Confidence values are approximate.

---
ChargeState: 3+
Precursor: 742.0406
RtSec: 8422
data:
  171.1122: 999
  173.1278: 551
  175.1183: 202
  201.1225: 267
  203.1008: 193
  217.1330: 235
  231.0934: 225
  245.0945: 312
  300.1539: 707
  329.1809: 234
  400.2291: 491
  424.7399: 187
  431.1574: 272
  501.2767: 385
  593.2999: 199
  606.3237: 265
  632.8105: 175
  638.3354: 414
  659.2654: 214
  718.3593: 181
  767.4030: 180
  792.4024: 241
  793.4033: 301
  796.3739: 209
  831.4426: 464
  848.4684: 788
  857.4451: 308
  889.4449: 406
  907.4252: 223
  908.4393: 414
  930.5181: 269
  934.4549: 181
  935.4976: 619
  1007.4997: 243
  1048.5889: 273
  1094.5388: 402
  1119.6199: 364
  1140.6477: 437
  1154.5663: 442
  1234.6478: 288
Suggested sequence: GIEFPM[Oxidation]ADLDALSPIHTPQR
Confidence in the match: almost certain, 99%
PTMs: oxidation on M6 | Mass error: +0.3 ppm | Matched intensity: 63% | Protein: TOM1-like protein 2 (Tom1l2, Q5SRX1) | Species: Mus musculus | Measured neutral mass: 2223.100 Da | Residues whose order the peaks leave open: G1-I2, P5-M6, A7-L9, P14-I15, P18-Q19
Fragment ions:
y1+: 175.1183
y3+: 400.2291
y4+: 501.2767
y5+: 638.3354
y7+: 848.4684
y7++: 424.7399
y8+: 935.4976
y9+: 1048.5889
y10+: 1119.6199
y11+: 1234.6478
y14++: 767.4030
y16++: 889.4449
b2+: 171.1122
b3+: 300.1539
y7-NH3+: 831.4426
y16-CH4SO++: 857.4451
internal LS-CO: 173.1278
internal LS: 201.1225
internal PM[Oxidation]: 245.0945
internal PM[Oxidation]AD: 431.1574
internal PM[Oxidation]ADLD: 659.2654

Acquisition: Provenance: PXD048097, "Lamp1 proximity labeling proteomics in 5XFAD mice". The sample was prepared from Mus musculus. Experimental condition: treatment: proximity labeling with Lamp1 bait. Digest: trypsin. How were the spectra acquired? On Q Exactive, using HCD.